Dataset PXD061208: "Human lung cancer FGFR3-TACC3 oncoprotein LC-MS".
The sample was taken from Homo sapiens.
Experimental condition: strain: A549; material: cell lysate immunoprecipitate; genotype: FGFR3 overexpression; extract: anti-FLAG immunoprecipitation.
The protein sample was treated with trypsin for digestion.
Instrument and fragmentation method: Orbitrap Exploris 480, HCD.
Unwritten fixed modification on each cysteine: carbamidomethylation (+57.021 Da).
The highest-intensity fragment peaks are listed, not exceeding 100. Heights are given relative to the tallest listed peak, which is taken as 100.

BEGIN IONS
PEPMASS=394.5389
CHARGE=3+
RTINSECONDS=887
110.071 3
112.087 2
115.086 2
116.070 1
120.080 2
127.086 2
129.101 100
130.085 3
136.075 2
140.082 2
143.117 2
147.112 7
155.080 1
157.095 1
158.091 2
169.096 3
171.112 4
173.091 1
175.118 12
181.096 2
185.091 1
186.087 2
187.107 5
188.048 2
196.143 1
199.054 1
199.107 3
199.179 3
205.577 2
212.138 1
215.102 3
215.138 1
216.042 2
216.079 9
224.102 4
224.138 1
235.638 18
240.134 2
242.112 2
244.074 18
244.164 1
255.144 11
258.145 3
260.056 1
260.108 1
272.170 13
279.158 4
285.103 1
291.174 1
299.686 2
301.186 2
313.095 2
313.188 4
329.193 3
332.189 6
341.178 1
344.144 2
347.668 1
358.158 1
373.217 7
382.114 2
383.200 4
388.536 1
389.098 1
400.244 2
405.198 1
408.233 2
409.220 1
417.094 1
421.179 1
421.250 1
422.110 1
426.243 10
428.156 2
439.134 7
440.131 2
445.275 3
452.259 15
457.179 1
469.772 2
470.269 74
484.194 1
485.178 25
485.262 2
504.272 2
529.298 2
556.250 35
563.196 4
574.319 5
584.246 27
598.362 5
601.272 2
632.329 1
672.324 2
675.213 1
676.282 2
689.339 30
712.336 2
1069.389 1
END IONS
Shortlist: unknown
Measured neutral mass: 1180.595 Da